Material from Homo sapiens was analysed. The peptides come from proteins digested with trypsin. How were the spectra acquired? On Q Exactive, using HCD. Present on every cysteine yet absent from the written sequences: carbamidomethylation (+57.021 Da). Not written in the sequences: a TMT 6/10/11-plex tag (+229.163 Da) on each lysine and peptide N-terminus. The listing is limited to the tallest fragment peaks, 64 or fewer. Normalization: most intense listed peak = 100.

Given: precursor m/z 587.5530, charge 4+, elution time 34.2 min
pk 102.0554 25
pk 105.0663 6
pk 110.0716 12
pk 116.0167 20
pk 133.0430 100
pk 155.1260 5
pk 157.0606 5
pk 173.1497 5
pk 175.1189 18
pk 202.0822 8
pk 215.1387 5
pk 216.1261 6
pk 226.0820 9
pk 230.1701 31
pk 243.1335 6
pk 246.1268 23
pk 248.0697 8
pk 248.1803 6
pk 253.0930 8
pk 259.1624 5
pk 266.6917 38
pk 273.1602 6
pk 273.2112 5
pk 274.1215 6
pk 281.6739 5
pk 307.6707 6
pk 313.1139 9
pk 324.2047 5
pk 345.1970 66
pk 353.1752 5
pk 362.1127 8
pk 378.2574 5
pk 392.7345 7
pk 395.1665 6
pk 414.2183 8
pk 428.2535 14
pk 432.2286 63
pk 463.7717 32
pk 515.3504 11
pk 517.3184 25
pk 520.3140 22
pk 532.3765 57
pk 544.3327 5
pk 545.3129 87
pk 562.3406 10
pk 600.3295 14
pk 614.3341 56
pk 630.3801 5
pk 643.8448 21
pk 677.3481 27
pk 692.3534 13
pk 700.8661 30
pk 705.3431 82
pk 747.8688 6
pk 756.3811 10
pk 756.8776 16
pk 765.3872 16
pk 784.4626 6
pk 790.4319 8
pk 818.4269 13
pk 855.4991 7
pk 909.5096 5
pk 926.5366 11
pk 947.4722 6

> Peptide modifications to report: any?
Yes: deamidation on N1.

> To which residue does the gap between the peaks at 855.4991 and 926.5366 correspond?
The separation is 71.0375, consistent with alanine (A) at residue mass 71.0371.

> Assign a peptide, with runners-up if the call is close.
N(+0.98)SLCIENSCIAAHDKR, probability 0.99

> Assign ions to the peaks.
133.0430 = imm(C(cam)), 545.3129 = b(3), 705.3431 = b(4), 345.1970 = b(1), 432.2286 = b(2), 532.3765 = y(2), 266.6917 = y(2)²⁺, 463.7717 = y(6)²⁺, 230.1701 = intact tag, 700.8661 = y(10)²⁺, 677.3481 = a(4), 517.3184 = a(3), 102.0554 = imm(E), 246.1268 = LC-CO internal, 520.3140 = y(7)²⁺, 643.8448 = y(9)²⁺, 175.1189 = y(1), 765.3872 = y(11)²⁺, 756.8776 = y(11)-NH3²⁺, 428.2535 = y(5)²⁺, 600.3295 = y(8)²⁺, 692.3534 = y(10)-NH3²⁺, 818.4269 = b(5), 110.0716 = imm(H), 926.5366 = y(6), 515.3504 = y(2)-NH3, 756.3811 = y(11)-H2O²⁺, 253.0930 = HD internal, 790.4319 = a(5), 202.0822 = NS internal, 414.2183 = b(2)-H2O, 362.1127 = NSC internal, 248.0697 = SC internal, 855.4991 = y(5), 392.7345 = y(4)²⁺, 274.1215 = LC internal, 243.1335 = IE internal, 784.4626 = y(4), 947.4722 = b(6), 395.1665 = AAHD internal, 909.5096 = y(6)-NH3, 215.1387 = IE-CO internal, 324.2047 = y(3)²⁺, 630.3801 = y(3)-NH3

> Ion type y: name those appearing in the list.
y1, y2, y3, y4, y5, y6, y7, y8, y9, y10 and y11.

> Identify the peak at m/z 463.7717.
The ion y(6)²⁺ accounts for m/z 463.7717: the last 6 residues (AAHDKR), charge 2+.